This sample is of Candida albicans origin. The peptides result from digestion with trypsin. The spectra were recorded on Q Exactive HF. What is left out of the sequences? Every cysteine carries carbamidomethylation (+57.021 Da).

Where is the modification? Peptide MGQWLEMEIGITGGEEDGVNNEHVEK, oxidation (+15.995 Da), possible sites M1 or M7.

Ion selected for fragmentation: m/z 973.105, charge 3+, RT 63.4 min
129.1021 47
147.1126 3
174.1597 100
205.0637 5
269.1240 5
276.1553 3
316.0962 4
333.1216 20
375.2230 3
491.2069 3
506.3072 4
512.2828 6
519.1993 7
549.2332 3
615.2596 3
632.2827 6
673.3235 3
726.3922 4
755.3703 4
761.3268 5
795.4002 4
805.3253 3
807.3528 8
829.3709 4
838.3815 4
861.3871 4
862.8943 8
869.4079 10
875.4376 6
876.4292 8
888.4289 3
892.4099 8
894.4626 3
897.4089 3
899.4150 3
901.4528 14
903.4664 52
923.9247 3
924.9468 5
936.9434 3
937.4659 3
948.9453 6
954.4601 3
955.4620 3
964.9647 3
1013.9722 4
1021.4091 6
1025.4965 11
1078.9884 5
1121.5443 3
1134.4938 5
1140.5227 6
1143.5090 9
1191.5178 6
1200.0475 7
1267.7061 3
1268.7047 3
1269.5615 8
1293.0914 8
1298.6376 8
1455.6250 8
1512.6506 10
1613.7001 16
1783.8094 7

The signal assigned to b(3) at 333.1216, y(21)++ at 1143.5090 and y(23)++ at 1293.0914 is compatible with M1 and not with M7. M[+15.9949]GQWLEMEIGITGGEEDGVNNEHVEK, modified at M1.

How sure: very strong, 99%
Annotation:
147.1126	y(1)
276.1553	y(2)
375.2230	y(3)
512.2828	y(4)
755.3703	y(6)
869.4079	y(7)
1025.4965	y(9)
1140.5227	y(10)
1269.5615	y(11)
1455.6250	y(13)
1512.6506	y(14)
1613.7001	y(15)
807.3528	y(15)++
1783.8094	y(17)
892.4099	y(17)++
948.9453	y(18)++
1078.9884	y(20)++
1143.5090	y(21)++
1200.0475	y(22)++
1293.0914	y(23)++
205.0637	b(2)
333.1216	b(3)
519.1993	b(4)
632.2827	b(5)
761.3268	b(6)
1021.4091	b(8)
1134.4938	b(9)
1191.5178	b(10)
129.1021	y(1)-H2O
269.1240	b(3)-CH4SO
316.0962	b(3)-NH3
615.2596	b(5)-NH3
491.2069	a(4)